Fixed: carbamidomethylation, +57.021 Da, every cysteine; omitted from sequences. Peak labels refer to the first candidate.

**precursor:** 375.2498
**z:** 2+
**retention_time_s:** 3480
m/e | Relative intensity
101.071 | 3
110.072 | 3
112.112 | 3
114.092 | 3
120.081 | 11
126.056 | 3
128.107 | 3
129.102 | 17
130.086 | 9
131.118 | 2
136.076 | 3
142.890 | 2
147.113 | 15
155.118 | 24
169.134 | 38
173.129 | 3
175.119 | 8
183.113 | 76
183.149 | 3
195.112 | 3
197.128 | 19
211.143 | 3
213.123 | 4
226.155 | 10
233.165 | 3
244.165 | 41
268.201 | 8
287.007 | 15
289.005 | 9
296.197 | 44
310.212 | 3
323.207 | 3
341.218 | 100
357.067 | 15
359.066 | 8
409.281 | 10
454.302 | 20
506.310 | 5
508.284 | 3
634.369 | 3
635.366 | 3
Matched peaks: 147.113 = y1, 244.165 = y2, 341.218 = y3, 454.302 = y4, 183.113 = b2, 296.197 = b3, 409.281 = b4, 129.102 = y1-H2O, 130.086 = y1-NH3, 226.155 = y2-H2O, 323.207 = y3-H2O, 155.118 = a2, 268.201 = a3, 183.149 = IP-CO internal, 195.112 = PP internal, 211.143 = IP internal
Rank 1: (+26.02)-VGIIPPK (very likely)
Modifications: an acetaldehyde adduct on the N-terminus
Monoisotopic mass: 748.4847 Da
Error: +0.4 ppm
Explained intensity: 69%
Bonds covered: 5 of 6
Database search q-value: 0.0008
Order taken from the database: V1-G2

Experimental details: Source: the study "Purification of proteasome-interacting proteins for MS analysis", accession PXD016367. The biological source of the sample is Homo sapiens. The study screens for proteins that interact with the proteasome in human HCT116 cells. Cells with an endogenous PSMD6-EGFP-3xFLAG knock-in and untagged wild-type cells were formaldehyde cross-linked, and proteasome complexes were affinity-purified with anti-FLAG beads for LC-MS/MS, with wild type as the background control. Sample details: strain: HCT116; material: cells; genotype: PSMD6-EGFP-3xFLAG knock-in (homozygous); treatment: formaldehyde cross-linking 0.2%; extract: anti-FLAG pull-down, FLAG peptide elution. Protease for the digest: trypsin. MS instrument: Q Exactive | fragmentation: HCD.